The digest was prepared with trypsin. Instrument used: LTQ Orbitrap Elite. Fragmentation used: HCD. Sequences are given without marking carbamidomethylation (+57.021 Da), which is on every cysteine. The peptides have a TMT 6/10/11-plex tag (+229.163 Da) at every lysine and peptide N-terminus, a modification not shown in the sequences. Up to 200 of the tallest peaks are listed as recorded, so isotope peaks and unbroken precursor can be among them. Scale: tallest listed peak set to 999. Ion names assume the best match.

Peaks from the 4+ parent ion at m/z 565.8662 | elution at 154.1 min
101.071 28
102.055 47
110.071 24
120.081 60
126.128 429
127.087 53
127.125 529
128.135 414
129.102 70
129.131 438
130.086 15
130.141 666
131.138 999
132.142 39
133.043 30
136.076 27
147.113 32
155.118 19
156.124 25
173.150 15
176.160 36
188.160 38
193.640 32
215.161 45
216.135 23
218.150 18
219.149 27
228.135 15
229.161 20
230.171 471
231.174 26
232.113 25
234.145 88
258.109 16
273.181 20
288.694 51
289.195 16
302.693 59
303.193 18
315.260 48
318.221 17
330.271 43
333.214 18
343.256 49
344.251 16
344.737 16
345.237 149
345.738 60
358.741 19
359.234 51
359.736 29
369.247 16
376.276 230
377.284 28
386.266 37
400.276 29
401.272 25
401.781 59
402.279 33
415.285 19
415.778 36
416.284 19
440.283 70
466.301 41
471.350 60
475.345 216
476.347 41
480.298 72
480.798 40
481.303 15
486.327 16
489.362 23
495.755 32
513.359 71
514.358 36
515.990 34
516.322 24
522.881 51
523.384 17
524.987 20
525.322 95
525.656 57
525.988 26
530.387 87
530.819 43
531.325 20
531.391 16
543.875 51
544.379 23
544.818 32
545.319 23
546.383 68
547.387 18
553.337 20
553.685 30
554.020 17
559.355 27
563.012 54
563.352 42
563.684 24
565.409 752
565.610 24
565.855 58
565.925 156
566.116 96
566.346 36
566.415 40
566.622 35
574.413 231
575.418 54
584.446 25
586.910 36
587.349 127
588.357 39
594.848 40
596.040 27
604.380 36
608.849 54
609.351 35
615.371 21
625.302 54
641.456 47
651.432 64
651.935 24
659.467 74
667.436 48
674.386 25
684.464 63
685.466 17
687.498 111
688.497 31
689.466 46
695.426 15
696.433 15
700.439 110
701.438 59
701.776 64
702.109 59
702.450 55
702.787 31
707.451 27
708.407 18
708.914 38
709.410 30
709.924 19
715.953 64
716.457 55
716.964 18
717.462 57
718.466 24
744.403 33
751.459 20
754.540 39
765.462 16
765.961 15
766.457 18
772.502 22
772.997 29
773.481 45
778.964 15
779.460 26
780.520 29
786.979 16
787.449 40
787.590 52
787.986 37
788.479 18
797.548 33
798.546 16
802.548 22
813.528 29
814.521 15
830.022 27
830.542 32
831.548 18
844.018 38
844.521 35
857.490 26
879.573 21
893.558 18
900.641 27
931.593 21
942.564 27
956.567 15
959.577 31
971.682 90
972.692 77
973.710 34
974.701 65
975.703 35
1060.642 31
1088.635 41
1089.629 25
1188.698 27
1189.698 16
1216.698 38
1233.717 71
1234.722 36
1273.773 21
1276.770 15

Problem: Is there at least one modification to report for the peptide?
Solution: Nope.

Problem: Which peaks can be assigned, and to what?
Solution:
y1: 376.276
y2: 475.345
y3: 574.413
y4: 687.498
y4^2+: 344.251
y5^2+: 522.881
y6^2+: 586.910
y7^2+: 651.432
y8^2+: 715.953
y9^2+: 772.502
b1^2+: 193.640
b2^2+: 229.161
b3: 604.380
b3^2+: 302.693
b4: 717.462
b4^2+: 359.234
b5: 830.542
b5^2+: 415.778
b6^2+: 480.298
b7: 1088.635
b7^2+: 544.818
b8: 1216.698
b8^2+: 608.849
b9^3+: 525.322
b10^2+: 844.018
b10^3+: 563.012
b11^2+: 893.558
b11^3+: 596.040
b2-NH3: 440.283
b3-NH3: 587.349
b4-NH3: 700.439
b5-NH3: 813.528
b6-NH3: 942.564
b9-NH3^2+: 778.964
a4: 689.466
a5: 802.548
a7: 1060.642
a8: 1188.698
EQ internal: 258.109
KI internal: 471.350
QK internal: 486.327
EQK internal: 615.371
Q immonium: 101.071
E immonium: 102.055
F immonium: 120.081
cleaved tag: 230.171
reporter ion: 126.128
reporter ion: 127.125
reporter ion: 128.135
reporter ion: 129.131
reporter ion: 130.141
reporter ion: 131.138
reporter ion isotope: 132.142
cleaved tag isotope: 231.174
b3^2+ isotope: 303.193
b4^2+ isotope: 359.736
y1 isotope: 377.284
y2 isotope: 476.347
b6^2+ isotope: 480.798
b6^2+ 2nd isotope: 481.303
y5^2+ isotope: 523.384
b9^3+ isotope: 525.656
b9^3+ 2nd isotope: 525.988
b7^2+ isotope: 545.319
y3 isotope: 575.418
b3-NH3 isotope: 588.357
b8^2+ isotope: 609.351
y7^2+ isotope: 651.935
y4 isotope: 688.497
b4-NH3 isotope: 701.438
y8^2+ isotope: 716.457
y8^2+ 2nd isotope: 716.964
b4 isotope: 718.466
y9^2+ isotope: 772.997
b9-NH3^2+ isotope: 779.460
b5 isotope: 831.548
b10^2+ isotope: 844.521
b7 isotope: 1089.629
a8 isotope: 1189.698

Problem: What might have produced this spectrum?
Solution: RAFLIEEQKIVVK
Est. probability: 0.99
Other candidates: nothing close

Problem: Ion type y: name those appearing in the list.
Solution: y1, y2, y3, y4, y5, y6, y7, y8 and y9.

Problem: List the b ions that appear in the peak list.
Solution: b1, b2, b3, b4, b5, b6, b7, b8, b9, b10 and b11.

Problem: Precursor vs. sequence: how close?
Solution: The calculated m/z comes out at 565.8645, for an error of +3.1 ppm.

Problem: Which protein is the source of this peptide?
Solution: Large ribosomal subunit protein eL34 (Rpl34, Q9D1R9), residues 93 to 105.